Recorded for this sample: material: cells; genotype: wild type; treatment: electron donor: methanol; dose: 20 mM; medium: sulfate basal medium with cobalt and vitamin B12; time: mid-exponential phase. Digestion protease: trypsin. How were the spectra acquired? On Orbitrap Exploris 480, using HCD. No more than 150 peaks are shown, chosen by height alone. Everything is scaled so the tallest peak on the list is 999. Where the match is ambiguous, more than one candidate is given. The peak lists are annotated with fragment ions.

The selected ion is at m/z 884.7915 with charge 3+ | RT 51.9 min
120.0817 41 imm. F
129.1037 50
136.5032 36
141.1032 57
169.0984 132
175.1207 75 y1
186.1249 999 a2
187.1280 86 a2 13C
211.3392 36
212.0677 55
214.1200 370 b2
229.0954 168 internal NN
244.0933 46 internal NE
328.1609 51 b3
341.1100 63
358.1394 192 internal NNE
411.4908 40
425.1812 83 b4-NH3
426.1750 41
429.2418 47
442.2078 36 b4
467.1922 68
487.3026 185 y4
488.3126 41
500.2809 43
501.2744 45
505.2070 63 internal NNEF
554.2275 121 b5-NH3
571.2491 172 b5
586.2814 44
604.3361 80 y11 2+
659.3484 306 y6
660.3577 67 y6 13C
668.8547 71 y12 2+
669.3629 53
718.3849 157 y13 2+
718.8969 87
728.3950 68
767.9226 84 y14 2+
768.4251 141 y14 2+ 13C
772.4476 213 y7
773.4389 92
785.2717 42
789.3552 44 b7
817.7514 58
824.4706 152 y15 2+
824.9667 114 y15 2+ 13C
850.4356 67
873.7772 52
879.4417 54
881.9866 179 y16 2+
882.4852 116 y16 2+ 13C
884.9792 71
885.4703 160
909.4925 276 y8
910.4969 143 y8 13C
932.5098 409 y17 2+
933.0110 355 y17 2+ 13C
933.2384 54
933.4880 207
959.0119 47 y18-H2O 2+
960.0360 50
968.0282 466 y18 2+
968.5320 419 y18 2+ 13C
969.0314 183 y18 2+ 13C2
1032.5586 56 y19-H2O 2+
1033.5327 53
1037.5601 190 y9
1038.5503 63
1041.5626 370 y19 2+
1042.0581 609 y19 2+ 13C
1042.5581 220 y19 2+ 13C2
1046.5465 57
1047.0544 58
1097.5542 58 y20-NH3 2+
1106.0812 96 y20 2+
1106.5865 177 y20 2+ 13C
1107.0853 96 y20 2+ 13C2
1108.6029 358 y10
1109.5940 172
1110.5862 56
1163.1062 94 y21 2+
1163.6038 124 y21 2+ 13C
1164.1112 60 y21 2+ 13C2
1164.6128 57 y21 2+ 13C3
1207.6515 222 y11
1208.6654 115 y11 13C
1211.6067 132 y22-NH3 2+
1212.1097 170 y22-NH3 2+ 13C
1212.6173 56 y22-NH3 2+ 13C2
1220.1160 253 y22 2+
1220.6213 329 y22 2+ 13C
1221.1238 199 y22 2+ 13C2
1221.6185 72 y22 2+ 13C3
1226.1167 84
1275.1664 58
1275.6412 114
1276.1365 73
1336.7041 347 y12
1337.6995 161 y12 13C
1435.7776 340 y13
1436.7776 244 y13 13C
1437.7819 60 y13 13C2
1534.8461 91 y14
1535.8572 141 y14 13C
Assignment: NVNNEFATDLVVEVAQHLGDNVVR
Probability: 99%
Modifications: none; Molecular formula: C114H182N34O39; Matched intensity: 82%; Bonds covered: 19 of 23